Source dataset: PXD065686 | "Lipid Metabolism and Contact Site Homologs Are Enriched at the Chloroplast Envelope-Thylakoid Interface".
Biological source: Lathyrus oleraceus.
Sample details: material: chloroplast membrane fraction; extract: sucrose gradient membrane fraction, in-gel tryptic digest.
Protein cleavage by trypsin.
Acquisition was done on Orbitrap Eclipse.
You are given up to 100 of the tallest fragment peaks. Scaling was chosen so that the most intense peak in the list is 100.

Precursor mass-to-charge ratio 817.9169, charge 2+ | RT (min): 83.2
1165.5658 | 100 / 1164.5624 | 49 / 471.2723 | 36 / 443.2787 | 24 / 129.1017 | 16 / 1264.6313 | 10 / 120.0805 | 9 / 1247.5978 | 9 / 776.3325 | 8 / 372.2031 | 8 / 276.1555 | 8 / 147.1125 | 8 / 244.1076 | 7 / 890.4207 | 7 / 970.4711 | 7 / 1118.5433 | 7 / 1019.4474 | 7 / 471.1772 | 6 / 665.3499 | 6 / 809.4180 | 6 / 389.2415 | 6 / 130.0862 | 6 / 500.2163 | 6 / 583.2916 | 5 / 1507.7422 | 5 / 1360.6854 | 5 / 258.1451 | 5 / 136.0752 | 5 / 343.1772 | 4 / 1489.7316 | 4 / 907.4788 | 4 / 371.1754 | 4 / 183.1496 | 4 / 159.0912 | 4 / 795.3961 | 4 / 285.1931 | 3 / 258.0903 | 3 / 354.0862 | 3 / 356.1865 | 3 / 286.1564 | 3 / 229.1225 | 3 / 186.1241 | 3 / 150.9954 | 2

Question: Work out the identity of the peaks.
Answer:
y1 147.1125
y2 276.1555
y3 389.2415
y5 665.3499
y7 907.4788
y9 1164.5624
b2 186.1241
b3 372.2031
b4 471.2723
y1-H2O 129.1017
y1-NH3 130.0862
y2-H2O 258.1451
a4 443.2787
int GWV 343.1772
int PC[Carbamidomethyl]L 371.1754
int PC[Carbamidomethyl]LE 500.2163
int PC[Carbamidomethyl]LEFE 776.3325
immonium F 120.0805
immonium W 159.0912

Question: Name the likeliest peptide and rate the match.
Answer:
1. KGWVPC[Carbamidomethyl]LEFELEK, probability 0.99

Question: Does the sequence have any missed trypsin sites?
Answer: No cut occurred after K1, so the count is 1.

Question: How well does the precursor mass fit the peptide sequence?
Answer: m/z calculated: 817.9160. Resulting error: +1.1 ppm.

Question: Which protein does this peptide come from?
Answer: Ribulose bisphosphate carboxylase small subunit, chloroplastic 3 (RBCS.3A, P07689, Pisum sativum), residues 93 to 105 (other genes whose proteins hold it: 4).

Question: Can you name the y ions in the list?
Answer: y1, y2, y3, y5, y7 and y9.